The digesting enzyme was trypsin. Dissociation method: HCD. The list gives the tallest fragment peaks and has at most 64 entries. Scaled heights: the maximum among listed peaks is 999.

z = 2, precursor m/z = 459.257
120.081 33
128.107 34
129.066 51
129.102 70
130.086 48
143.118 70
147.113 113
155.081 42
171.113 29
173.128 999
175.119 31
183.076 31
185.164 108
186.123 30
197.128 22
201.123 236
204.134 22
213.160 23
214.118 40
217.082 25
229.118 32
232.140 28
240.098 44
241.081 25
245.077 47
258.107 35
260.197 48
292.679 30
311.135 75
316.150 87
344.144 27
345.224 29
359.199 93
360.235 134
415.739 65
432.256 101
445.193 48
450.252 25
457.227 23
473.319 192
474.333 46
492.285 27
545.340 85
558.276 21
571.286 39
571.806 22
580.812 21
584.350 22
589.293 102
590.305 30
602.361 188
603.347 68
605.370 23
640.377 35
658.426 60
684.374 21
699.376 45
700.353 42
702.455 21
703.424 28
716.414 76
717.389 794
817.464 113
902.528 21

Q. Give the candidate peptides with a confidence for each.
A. SLDELGRK
How sure: 0.99
Not ruled out: none

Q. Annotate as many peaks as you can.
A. y1-18 (129.102) | y1-17 (130.086) | int. LG-28 (143.118) | y1 (147.113) | int. LG (171.113) | a2 (173.128) | b2 (201.123) | int. DE-28 (217.082) | int. LD (229.118) | int. DE (245.077) | y5-18^2 (292.679) | b3 (316.150) | y6^2 (359.199) | y3 (360.235) | y7^2 (415.739) | b4 (445.193) | precursor-18^2 (450.252) | y4 (473.319) | b5 (558.276) | y5-18 (584.350) | y5 (602.361) | y6-18 (699.376) | y6 (717.389)

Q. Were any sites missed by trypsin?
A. It contains 1, located after R7.